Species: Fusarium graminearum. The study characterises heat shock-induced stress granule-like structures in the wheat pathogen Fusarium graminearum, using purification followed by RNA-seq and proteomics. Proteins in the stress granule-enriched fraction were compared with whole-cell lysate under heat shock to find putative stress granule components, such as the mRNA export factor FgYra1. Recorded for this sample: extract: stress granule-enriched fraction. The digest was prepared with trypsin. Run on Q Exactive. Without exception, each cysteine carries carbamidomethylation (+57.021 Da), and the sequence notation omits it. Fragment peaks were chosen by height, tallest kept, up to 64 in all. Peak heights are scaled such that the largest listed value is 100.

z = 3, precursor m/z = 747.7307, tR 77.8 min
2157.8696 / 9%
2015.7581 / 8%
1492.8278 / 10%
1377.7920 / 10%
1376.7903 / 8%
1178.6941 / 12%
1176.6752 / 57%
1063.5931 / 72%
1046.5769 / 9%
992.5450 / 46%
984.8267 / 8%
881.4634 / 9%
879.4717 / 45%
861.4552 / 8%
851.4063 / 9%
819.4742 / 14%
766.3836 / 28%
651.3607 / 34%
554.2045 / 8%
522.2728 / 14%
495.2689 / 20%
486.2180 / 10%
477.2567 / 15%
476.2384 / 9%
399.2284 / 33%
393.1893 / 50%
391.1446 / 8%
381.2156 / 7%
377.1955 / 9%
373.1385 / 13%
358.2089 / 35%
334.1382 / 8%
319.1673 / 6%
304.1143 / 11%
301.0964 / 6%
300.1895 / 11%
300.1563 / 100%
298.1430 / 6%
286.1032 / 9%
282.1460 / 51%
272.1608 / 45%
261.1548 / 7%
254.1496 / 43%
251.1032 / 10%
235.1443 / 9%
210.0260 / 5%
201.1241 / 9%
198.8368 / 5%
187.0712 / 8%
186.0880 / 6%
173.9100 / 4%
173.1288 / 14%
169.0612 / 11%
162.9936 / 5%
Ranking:
* [Acetyl]-GSIVYSTDSIIAILDGVHPNK [99%]
PTMs: acetylation on the N-terminus | Molecular formula: C100H161N25O33 | Calculated mass: 2240.1689 Da | Error: +0.6 ppm | Share of listed intensity explained: 71% | Bond coverage: 13 of 20 | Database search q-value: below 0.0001 | From protein: O-methyltransferase C-terminal domain-containing protein (MDCFG202_LOCUS232244, A0A8H3JN69) | Position in protein: 28-48 | Organism: Gibberella zeae | Neutral mass: 2240.170 Da | Stretches of unproven order: G1-S2, Y5-D8, S9-I10, G16-V17, N20-K21
Assignments: 169.0612 [b2-H2O]; 173.1288 [internal SI-CO]; 187.0712 [b2]; 201.1241 [internal SI]; 251.1032 [internal YS]; 261.1548 [y2]; 272.1608 [a3]; 282.1460 [b3-H2O]; 286.1032 [internal STD-H2O]; 300.1563 [b3]; 300.1895 [internal SIV]; 304.1143 [internal STD]; 358.2089 [y3]; 381.2156 [b4-H2O]; 391.1446 [internal STDS]; 399.2284 [b4]; 477.2567 [y4-H2O]; 495.2689 [y4]; 651.3607 [y6]; 766.3836 [y7]; 861.4552 [y8-H2O]; 879.4717 [y8]; 992.5450 [y9]; 1046.5769 [y10-NH3]; 1063.5931 [y10]; 1176.6752 [y11]; 1376.7903 [y13]; 1377.7920 [y13 isotope]